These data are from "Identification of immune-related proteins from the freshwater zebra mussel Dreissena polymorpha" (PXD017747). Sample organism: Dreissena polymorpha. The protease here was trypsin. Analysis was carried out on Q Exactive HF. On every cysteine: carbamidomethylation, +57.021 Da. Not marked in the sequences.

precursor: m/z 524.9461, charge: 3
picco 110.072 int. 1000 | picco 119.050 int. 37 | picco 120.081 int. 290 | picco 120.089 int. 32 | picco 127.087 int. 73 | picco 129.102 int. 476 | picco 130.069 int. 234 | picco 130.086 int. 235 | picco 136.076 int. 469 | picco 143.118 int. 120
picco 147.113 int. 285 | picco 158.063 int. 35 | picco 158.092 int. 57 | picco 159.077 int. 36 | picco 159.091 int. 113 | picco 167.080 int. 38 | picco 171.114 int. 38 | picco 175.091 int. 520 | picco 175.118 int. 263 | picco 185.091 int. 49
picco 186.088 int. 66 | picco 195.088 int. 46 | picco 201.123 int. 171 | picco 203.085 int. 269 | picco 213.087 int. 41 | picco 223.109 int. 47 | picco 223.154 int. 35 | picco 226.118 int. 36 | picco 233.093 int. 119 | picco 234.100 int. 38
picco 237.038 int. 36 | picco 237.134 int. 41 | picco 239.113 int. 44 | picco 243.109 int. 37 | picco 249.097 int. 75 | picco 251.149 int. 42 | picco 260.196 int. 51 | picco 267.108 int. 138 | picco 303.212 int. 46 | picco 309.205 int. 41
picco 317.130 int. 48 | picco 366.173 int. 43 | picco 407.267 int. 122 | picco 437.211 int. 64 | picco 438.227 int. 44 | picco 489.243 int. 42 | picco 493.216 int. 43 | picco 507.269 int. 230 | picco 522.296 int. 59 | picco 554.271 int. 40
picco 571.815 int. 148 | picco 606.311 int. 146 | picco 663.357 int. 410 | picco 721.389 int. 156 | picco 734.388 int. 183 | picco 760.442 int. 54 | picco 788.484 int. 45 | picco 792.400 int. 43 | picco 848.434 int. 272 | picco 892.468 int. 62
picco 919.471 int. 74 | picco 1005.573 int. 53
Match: MAVEHIQNKDFLK [very strong]
Modified residues: none; Calculated monoisotopic mass: 1571.8130 Da; Precursor mass error: +2.2 ppm; Matched intensity: 45%; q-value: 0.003
Assigned peaks:
m/z 110.072: immonium H
m/z 120.081: immonium F
m/z 129.102: y1-H2O
m/z 130.086: y1-NH3
m/z 147.113: y1
m/z 175.091: a2
m/z 203.085: b2
m/z 260.196: y2
m/z 407.267: y3
m/z 438.227: y7-NH3^2
m/z 522.296: y4
m/z 571.815: y9^2
m/z 721.389: y12^2
m/z 1005.573: y8